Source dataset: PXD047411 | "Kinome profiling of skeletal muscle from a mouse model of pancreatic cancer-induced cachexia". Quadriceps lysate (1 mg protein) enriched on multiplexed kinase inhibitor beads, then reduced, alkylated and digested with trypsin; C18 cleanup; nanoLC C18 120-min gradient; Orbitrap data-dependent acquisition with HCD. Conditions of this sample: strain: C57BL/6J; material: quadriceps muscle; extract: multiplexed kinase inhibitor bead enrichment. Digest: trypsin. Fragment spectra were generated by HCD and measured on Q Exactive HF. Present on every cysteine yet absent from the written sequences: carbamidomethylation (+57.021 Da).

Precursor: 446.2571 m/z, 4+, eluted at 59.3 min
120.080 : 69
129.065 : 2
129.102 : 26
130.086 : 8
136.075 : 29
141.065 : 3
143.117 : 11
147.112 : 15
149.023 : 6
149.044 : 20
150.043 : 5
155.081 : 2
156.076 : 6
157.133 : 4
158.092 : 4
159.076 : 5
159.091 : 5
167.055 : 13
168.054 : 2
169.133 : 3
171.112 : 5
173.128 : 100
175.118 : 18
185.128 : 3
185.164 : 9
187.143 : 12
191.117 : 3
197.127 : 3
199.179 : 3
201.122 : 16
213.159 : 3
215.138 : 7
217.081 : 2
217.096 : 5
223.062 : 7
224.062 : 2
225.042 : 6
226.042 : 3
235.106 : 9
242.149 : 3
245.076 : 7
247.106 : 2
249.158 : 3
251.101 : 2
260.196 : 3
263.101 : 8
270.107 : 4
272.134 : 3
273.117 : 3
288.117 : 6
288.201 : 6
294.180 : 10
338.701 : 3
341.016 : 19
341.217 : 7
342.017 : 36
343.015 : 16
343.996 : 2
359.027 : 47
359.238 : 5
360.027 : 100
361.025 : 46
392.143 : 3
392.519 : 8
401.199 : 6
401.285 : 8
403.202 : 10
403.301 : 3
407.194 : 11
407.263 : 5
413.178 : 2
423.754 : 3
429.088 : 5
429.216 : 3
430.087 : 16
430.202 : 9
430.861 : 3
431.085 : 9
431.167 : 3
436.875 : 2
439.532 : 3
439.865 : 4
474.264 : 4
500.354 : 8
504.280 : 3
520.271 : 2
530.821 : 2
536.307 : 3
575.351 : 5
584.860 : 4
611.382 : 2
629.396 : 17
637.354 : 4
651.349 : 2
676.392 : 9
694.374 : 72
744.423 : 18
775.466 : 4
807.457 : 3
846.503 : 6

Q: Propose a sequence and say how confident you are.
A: VIQYFATIAVTGDKKK, probability 99%

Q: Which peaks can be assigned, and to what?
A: imm(F) = 120.080, y1-H2O = 129.102, y1-NH3 = 130.086, imm(Y) = 136.075, y1 = 147.112, a2 = 185.164, b2 = 213.159, y6²⁺ = 338.701, b3 = 341.217, y3 = 403.301, y8²⁺ = 423.754, b4 = 504.280, y10²⁺ = 530.821, y5 = 575.351, b5 = 651.349, y6 = 676.392, y7 = 775.466, y8 = 846.503

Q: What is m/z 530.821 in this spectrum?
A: Identity of m/z 530.821: y10²⁺ - the last 10 residues (TIAVTGDKKK), charge 2+.

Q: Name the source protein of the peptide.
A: Myosin-2 (Myh2, G3UW82), residues 192 to 207 (other genes whose proteins hold it: 3).